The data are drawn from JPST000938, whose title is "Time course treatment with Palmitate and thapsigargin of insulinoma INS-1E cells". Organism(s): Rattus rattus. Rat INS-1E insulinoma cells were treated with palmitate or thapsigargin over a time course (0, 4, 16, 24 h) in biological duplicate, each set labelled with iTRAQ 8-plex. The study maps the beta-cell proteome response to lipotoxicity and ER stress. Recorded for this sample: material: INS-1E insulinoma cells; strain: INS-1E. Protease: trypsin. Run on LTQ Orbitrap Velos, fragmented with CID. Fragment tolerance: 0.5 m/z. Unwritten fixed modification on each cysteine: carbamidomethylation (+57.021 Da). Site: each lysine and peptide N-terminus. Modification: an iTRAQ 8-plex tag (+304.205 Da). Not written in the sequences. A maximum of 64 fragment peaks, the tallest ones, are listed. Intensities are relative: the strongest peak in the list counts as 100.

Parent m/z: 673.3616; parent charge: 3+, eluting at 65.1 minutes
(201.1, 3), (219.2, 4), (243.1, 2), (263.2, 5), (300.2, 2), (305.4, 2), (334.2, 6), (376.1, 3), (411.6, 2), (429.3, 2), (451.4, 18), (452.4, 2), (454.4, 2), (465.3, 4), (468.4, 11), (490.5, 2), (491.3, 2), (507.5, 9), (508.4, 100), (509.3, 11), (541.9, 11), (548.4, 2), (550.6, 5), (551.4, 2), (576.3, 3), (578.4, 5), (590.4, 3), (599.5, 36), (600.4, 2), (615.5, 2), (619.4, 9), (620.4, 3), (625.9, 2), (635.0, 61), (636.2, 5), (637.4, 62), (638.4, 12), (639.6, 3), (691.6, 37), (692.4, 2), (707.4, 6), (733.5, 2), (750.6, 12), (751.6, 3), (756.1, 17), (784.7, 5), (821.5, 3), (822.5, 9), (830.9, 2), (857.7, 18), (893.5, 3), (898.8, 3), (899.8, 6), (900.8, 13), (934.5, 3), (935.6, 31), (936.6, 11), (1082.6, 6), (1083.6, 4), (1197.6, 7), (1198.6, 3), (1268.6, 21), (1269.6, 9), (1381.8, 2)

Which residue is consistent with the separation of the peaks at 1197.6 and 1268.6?
Spacing 71.0 -> alanine (A), residue mass 71.0.

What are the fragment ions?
{"451.4": "y1", "452.4": "y1 isotope", "465.3": "b1", "468.4": "b5(2+)", "508.4": "y2", "509.3": "y2 isotope", "541.9": "b6(2+)", "578.4": "b2", "619.4": "y3-H2O", "635.0": "b8(2+)", "637.4": "y3", "638.4": "y3 isotope", "691.6": "b9(2+)", "707.4": "b3", "733.5": "y4-NH3", "750.6": "y4", "751.6": "y4 isotope", "756.1": "b10(2+)", "821.5": "y5", "822.5": "b4", "935.6": "b5", "1082.6": "b6", "1197.6": "b7", "1198.6": "b7 isotope", "1268.6": "b8", "1269.6": "b8 isotope", "1381.8": "b9"}

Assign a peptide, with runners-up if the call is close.
- CLEDIFDALEGK (0.99)

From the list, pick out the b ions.
b1, b2, b3, b4, b5, b6, b7, b8, b9 and b10.

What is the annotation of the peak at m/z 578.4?
The peak at m/z 578.4 is assigned to b2, which represents the first 2 residues (CL), charge 1+.

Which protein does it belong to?
Carnitine O-palmitoyltransferase 2, mitochondrial (Cpt2, P18886, Rattus norvegicus), residues 643 to 654.

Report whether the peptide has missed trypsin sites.
No, none.